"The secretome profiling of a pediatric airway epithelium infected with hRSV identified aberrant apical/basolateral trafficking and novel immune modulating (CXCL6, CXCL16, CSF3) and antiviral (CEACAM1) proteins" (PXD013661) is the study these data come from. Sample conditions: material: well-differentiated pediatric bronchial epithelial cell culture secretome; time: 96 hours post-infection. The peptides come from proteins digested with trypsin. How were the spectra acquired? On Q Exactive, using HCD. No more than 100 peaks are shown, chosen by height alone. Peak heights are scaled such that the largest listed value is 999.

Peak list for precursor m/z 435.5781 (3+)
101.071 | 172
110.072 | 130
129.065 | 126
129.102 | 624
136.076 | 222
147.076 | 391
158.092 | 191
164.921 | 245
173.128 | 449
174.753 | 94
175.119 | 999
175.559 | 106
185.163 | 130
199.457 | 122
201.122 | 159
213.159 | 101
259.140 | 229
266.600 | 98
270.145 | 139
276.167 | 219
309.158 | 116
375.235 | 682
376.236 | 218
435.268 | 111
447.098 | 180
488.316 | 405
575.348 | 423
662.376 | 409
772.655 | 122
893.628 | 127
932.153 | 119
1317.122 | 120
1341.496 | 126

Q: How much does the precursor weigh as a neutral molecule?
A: The m/z less the proton mass (1.00728), all multiplied by 3, is 1303.712 Da.

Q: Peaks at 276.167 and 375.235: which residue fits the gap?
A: That is a gap of 99.068, so it matches valine (V) (residue mass 99.068).

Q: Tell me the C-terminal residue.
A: Arginine (R)

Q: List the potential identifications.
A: QKADSLSSLVTR
Confidence: 99%

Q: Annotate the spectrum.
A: y1 at 175.119, y2 at 276.167, y3 at 375.235, y4 at 488.316, y5 at 575.348, y6 at 662.376, y1-NH3 at 158.092, y2-NH3 at 259.140, a1 at 101.071, int. SL-CO at 173.128, int. LV-CO at 185.163, int. SL at 201.122, int. LV at 213.159, y3 isotope at 376.236

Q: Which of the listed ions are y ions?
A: y1, y2, y3, y4, y5 and y6.

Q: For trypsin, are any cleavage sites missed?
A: Missed cleavage count: 1; located after K2.

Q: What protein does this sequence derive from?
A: Laminin subunit gamma-2 (LAMC2, Q13753), residues 876 to 887.

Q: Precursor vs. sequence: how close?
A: Calc. m/z 435.5771, error +2.2 ppm.